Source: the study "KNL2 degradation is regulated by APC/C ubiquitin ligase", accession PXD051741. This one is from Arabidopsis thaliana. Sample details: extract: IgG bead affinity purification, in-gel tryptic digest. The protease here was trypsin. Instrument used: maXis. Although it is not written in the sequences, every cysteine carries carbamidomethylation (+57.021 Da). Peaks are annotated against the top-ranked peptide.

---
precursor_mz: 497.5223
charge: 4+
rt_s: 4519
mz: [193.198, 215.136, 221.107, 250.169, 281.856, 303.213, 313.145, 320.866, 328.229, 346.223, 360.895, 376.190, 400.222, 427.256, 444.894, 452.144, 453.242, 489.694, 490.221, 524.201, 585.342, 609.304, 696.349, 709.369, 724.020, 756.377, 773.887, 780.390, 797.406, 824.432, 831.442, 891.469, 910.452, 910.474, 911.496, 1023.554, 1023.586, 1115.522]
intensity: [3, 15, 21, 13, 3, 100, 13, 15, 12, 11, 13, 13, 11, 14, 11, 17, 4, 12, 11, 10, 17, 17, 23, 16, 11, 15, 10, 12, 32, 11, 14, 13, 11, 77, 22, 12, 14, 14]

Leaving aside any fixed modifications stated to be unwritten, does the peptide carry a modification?
No reportable modification.

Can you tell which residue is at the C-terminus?
The residue is arginine (R).

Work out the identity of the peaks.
[(215.136, "b2"), (303.213, "y2"), (328.229, "b3"), (427.256, "internal-LLEA"), (696.349, "y5"), (709.369, "y12++"), (773.887, "y13++"), (797.406, "y6"), (910.474, "y7"), (1023.554, "y8")]

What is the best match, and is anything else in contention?
ITLLEAADHILTMFDKR
Confidence: 99%
Runners-up: none close

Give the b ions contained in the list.
b2 and b3.

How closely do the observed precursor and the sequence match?
The calculated m/z equals 497.5225; accordingly, the error equals -0.4 ppm.